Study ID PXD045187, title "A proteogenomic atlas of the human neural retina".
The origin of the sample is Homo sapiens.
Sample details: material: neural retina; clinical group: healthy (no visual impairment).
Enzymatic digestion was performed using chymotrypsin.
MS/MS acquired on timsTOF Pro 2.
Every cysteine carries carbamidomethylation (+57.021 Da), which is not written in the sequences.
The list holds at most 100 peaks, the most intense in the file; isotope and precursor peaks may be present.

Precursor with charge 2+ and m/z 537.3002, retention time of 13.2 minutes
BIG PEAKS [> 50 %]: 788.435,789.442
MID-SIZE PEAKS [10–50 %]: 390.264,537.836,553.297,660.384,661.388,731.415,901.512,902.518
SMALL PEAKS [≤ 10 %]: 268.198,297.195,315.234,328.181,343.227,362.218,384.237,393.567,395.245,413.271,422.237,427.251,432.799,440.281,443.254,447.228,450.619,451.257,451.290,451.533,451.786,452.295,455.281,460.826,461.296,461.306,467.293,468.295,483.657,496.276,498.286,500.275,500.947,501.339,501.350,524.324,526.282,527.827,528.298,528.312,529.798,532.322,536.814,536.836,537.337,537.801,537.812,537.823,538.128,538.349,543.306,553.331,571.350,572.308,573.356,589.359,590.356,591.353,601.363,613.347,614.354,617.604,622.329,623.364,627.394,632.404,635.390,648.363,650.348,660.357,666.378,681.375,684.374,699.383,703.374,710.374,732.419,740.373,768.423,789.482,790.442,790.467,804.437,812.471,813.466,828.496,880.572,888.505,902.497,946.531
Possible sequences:
- TALGAAQATAKA, almost certain
Mods: none; Theoretical neutral mass: 1072.5877 Da; Precursor mass error: -1.7 ppm; Matched intensity: 41%; Neutral mass: 1072.586 Da; Order not shown by the fragments: T1-A2, T9-A12
Peak annotations:
ion	m/z
y5-H2O	443.254
y10(2+)	451.257
prec-H2O(2+)	528.298
y6-NH3	572.308
y6	589.359
b7	613.347
b7 iso1	614.354
y7	660.357
b8-H2O	666.378
b8	684.374
y8	731.415
y8 iso1	732.419
b9-NH3	768.423
y9	788.435
y9 iso1	789.442
y9 iso2	790.442
y10	901.512
y10 iso1	902.518